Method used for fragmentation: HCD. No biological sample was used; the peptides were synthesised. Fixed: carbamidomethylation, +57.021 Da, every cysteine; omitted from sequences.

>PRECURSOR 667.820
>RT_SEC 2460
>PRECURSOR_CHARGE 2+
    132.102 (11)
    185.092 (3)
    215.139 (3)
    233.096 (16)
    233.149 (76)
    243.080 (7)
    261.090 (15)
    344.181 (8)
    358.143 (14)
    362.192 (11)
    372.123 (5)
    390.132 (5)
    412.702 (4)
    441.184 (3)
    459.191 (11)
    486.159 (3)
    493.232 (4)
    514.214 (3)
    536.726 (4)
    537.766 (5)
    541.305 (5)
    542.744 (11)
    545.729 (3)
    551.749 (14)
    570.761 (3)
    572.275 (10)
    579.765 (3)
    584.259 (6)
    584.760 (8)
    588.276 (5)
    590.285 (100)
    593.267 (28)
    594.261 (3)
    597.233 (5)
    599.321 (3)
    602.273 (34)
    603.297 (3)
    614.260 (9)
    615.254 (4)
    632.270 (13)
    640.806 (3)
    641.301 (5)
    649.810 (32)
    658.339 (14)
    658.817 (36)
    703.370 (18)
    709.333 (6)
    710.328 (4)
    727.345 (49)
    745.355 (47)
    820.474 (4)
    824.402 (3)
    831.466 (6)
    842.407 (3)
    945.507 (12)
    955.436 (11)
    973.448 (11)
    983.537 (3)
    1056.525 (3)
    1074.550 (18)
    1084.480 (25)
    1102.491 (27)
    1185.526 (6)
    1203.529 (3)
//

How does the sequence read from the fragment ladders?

A neutral mass of 1333.625 Da follows from the precursor at m/z 667.820 with charge 2+.

Starting from water plus a proton (19.018), the y series reads from the C-terminus:
y1 132.102: +113.084 = L/I
y2 233.149: +101.047 = T
y3 362.192: +129.043 = E
y4 493.232: +131.040 = M
y5 590.285: +97.053 = P
y6 703.370: +113.085 = L/I
y7 831.466: +128.096 = K
y8 945.507: +114.041 = N
y9 1074.550: +129.043 = E
How far from the last y ion to MH+? 260.08 = a mass that would fit E + M

The b series goes from the N-terminus, and its starting value is a proton (1.007):
b2 261.090: +260.083 = a mass that would fit E + M
b3 390.132: +129.042 = E
b5 632.270: +242.138 = a mass that would fit E + L/I, or K + N
b6 745.355: +113.085 = L/I
b7 842.407: +97.052 = P
b8 973.448: +131.041 = M
b9 1102.491: +129.043 = E
b10 1203.529: +101.038 = T
Subtracting water and the last b ion from MH+: 113.09 = L/I

These steps get as far as [gap 260.083]ENKLPMETL, leaving the gaps open. L stands for leucine or isoleucine, which have the same mass.

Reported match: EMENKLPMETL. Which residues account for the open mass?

- EM: calculated 260.083, observed 260.083
The whole peptide comes to 1333.626 Da, against 1333.625 measured.

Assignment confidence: confident
Assigned peaks: y(1) at 132.102 | y(2)-H2O at 215.139 | a(2) at 233.096 | y(2) at 233.149 | b(2)-H2O at 243.080 | b(2) at 261.090 | y(3)-H2O at 344.181 | PME internal at 358.143 | y(3) at 362.192 | b(3)-H2O at 372.123 | b(3) at 390.132 | b(7)-H2O++ at 412.702 | PMET internal at 459.191 | y(4) at 493.232 | b(9)-H2O++ at 542.744 | b(9)++ at 551.749 | y(5)-H2O at 572.275 | y(5) at 590.285 | b(10)-H2O++ at 593.267 | b(10)++ at 602.273 | y(10)++ at 603.297 | b(5)-H2O at 614.260 | b(5) at 632.270 | precursor-H2O++ at 658.817 | y(6) at 703.370 | b(6)-H2O at 727.345 | b(6) at 745.355 | b(7)-H2O at 824.402 | y(7) at 831.466 | b(7) at 842.407 | y(8) at 945.507 | b(8)-H2O at 955.436 | b(8) at 973.448 | y(9) at 1074.550 | b(9)-H2O at 1084.480 | b(9) at 1102.491 | b(10)-H2O at 1185.526 | b(10) at 1203.529